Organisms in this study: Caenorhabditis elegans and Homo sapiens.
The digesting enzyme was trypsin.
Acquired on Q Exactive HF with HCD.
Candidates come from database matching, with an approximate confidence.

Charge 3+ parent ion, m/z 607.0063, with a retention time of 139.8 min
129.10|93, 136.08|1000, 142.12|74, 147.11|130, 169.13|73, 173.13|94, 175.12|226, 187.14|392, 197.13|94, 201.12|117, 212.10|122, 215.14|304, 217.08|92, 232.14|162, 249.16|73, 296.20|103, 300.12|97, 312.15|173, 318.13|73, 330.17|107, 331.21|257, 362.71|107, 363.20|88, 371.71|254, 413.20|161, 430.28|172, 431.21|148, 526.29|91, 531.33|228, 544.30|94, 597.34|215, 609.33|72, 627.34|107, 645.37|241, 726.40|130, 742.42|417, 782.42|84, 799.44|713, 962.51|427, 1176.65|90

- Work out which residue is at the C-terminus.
  Arginine (R)

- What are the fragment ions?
  175.12 [y_1 +R], 232.14 [y_2 +G], 331.21 [y_3 +V], 430.28 [y_4 +V], 531.33 [y_5 +T], 645.37 [y_6 +N], 742.42 [y_7 +P], 371.71 [y_7^2], 799.44 [y_8 +G], 962.51 [y_9 +Y], 1176.65 [y_11 +TL], 215.14 [b_2 +LT], 330.17 [b_3 +D], 431.21 [b_4 +T], 544.30 [b_5 +L], 362.71 [y_7-H2O^2], 363.20 [y_7-NH3^2], 782.42 [y_8-NH3], 197.13 [b_2-H2O], 312.15 [b_3-H2O], 413.20 [b_4-H2O], 526.29 [b_5-H2O], 726.40 [b_7-H2O], 187.14 [a_2], 173.13 [int VT-CO], 201.12 [int VT], 212.10 [int PN], 217.08 [int TD], 300.12 [int TDT-H2O], 318.13 [int TDT], 136.08 [imm(Y)]

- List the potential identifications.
  LTDTLVTLYGPNTVVGR
Match confidence: 99%

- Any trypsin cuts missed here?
  No missed cleavages.

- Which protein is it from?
  Superoxide dismutase [Cu-Zn] (sod-1, P34697, Caenorhabditis elegans), residues 121 to 137.

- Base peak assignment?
  The ion at m/z 136.08 is imm(Y), corresponding to the immonium ion of tyrosine.

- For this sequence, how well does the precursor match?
  The mass error is +4.6 ppm, as the calculated m/z is 607.0035.